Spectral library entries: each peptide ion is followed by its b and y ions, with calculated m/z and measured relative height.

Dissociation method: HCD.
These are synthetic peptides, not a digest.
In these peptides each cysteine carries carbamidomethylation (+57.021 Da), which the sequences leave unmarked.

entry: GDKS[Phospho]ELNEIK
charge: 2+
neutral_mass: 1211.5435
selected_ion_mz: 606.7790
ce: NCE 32
       m/z   Relative Annotation
================================
   147.113        100         y1
   173.056          4         b2
   260.197         77         y2
   301.151         18         b3
   389.239         11         y3
   477.184          6       b8++
   503.282         34         y4
   520.755         26       y8++
   578.268         10       y9++
   616.366         28         y5
   710.276          8         b6
   745.409         34         y6
   824.319          6         b7
   912.407         22         y7
   953.361         18         b8
  1066.445          4         b9
END

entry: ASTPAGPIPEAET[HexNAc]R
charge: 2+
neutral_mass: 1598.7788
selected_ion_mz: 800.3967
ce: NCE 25
       m/z   Relative Annotation
================================
   260.124         12         b3
   428.214         66         b5
   485.235         60         b6
   582.288          7         b7
   670.838         21      y11++
   695.372        100         b8
  1121.547          8        b12
END

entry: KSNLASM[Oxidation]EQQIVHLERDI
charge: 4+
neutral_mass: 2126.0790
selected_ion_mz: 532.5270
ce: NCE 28
       m/z   Relative Annotation
================================
   132.102        100         y1
   216.134         29         b2
   330.177         18         b3
   391.711         21       y6++
   441.246         18       y7++
   443.261         50         b4
   497.788         11       y8++
   509.593          7     y12+++
   514.298         54         b5
   538.603          7     y13+++
   561.817         29       y9++
   601.330         25         b6
   625.846         25      y10++
   645.357         32         y5
   673.343         14      b12++
   690.367         64      y11++
   748.366         14         b7
   763.885         11      y12++
   782.416         46         y6
   807.401         18      y13++
   881.484         29         y7
   994.568         11         y8
END

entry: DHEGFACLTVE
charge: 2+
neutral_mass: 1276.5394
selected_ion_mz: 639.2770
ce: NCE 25
       m/z   Relative Annotation
================================
   148.060         50         y1
   247.129         75         y2
   253.093          7         b2
   348.177         18         y3
   382.136          5         b3
   409.150         16       b7++
   439.157          2         b4
   461.261          7         y4
   465.692         16       b8++
   516.216         66       b9++
   565.750          7      b10++
   586.226         12         b5
   657.263         32         b6
   817.293         52         b7
   930.377         62         b8
  1031.425        100         b9
  1130.494         23        b10
END

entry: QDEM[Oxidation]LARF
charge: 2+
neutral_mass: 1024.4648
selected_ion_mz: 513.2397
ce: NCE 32
       m/z   Relative Annotation
================================
   166.086         72         y1
   244.093         17         b2
   322.187         44         y2
   327.176          5       y5++
   373.135          3         b3
   393.224        100         y3
   430.700         35       b7++
   506.309         99         y4
   653.344         23         y5
   782.387         24         y6
   897.413         16         y7
END

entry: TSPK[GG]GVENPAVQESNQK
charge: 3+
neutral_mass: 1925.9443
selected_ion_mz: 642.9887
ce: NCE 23
       m/z   Relative Annotation
================================
   147.113          4         y1
   189.087         29         b2
   275.171          2         y2
   367.177          9       y6++
   389.214          9         y3
   407.209          2       b7++
   416.712         17       y7++
   464.230         17       b8++
   476.246         23         y4
   500.757         88       y9++
   512.757         22       b9++
   528.278         10         b4
   548.275         56      b10++
   557.778         15      y10++
   585.299          2         b5
   597.809         30      b11++
   605.289         38         y5
   622.299          6      y11++
   661.839          9      b12++
   684.367         10         b6
   700.344          5      y13++
   726.360          9      b13++
   733.348        100         y6
   769.876          3      b14++
   813.410         13         b7
   821.413          2      y14++
   826.897          1      b15++
   832.416        100         y7
   869.940         76      y15++
   890.927          2      b16++
   903.453         15         y8
   913.456          2      y16++
   927.453         42         b8
  1000.506         24         y9
  1095.543         13        b10
  1114.549          2        y10
  1194.611          6        b11
END

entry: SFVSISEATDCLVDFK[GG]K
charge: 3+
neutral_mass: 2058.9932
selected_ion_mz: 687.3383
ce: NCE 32
       m/z   Relative Annotation
================================
   147.113         17         y1
   235.108        100         b2
   334.176         17         b3
   389.251         27         y2
   421.208          7         b4
   512.268          2       y7++
   534.292          3         b5
   536.319         34         y3
   620.306          4       y9++
   651.346         69         y4
   655.824         10      y10++
   720.345          8      y11++
   750.414         58         y5
   763.861         15      y12++
   820.403          6      y13++
   821.404          4         b8
   863.499         26         y6
   863.919          8      y14++
   913.454          5      y15++
   922.452          4         b9
  1023.529         25         y7
  1138.556         31         y8
  1239.604         35         y9
  1310.641         27        y10
  1439.683          7        y11
  1526.716         15        y12
END

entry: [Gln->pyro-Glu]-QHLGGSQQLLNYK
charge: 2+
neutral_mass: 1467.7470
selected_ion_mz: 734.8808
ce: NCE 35
       m/z   Relative Annotation
================================
   147.113          9         y1
   249.098        100         b2
   310.176         16         y2
   362.182         18         b3
   410.191          3       b8++
   419.204          9         b4
   424.219         18         y3
   476.225          7         b5
   537.303         12         y4
   563.257          4         b6
   580.296          2      b11++
   650.387          5         y5
   691.316          6         b7
   778.446          3         y6
   819.374         16         b8
   906.504          2         y7
   932.458         10         b9
   993.536          3         y8
  1045.542          3        b10
  1050.558          4         y9
  1107.579         15        y10
  1159.585          3        b11
  1220.663          5        y11
END

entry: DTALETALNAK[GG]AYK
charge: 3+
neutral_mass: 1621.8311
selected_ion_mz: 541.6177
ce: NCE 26
       m/z   Relative Annotation
================================
   147.113         27         y1
   217.082         48         b2
   288.119         18         b3
   310.176         12         y2
   381.213         13         y3
   404.719         13       y6++
   461.261         16       y7++
   496.780          7       y8++
   547.304         31       y9++
   611.825         44      y10++
   623.351         17         y4
   668.367         59      y11++
   694.388         21         y5
   703.886        100      y12++
   808.431         55         y6
   921.515         30         y7
   992.552         20         y8
  1093.600         20         y9
  1222.643         10        y10
END

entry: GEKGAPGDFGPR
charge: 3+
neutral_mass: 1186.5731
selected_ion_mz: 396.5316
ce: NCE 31
       m/z   Relative Annotation
================================
   136.589          2       y2++
   165.100          1       y3++
   175.119         20         y1
   187.071          6         b2
   238.634         10       y4++
   270.642         10       b6++
   272.172         28         y2
   299.153          2       b7++
   315.166          3         b3
   329.193        100         y3
   356.667          2       b8++
   372.188          7         b4
   373.185          9       y7++
   443.225         57         b5
   476.262         70         y4
   501.262          3      y10++
   591.289         17         y5
   597.299          8         b7
   648.310         23         y6
   712.326         18         b8
   745.363          2         y7
   873.421          2         y9
END

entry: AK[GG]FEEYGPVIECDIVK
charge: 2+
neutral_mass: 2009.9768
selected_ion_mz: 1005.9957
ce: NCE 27
       m/z   Relative Annotation
================================
   147.113          6         y1
   246.181          7         y2
   314.182         31         b2
   359.265          4         y3
   461.251         25         b3
   474.292          5         y4
   590.293         15         b4
   634.323         15         y5
   689.338          2      b11++
   719.336         23         b5
   763.365         29         y6
   826.867          3      b13++
   849.408          2      y14++
   876.450         18         y7
   882.399         40         b6
   883.409          9      b14++
   932.943          2      b15++
   939.421         22         b7
   970.477         10      y15++
  1072.571         49         y9
  1129.592        100        y10
  1135.542         12         b9
  1248.626         16        b10
  1292.656         56        y11
  1377.668          4        b11
  1421.698         31        y12
  1550.741         26        y13
  1652.726          3        b13
  1697.809         44        y14
  1765.810          3        b14
  1864.879          2        b15
END

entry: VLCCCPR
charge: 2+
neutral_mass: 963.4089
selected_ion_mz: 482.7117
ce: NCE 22
       m/z   Relative Annotation
================================
   213.160         30         b2
   272.172          4         y2
   373.190         11         b3
   376.635         57       y5++
   432.202          5         y3
   433.177         33       y6++
   592.233         25         y4
   752.264        100         y5
   865.348          9         y6
END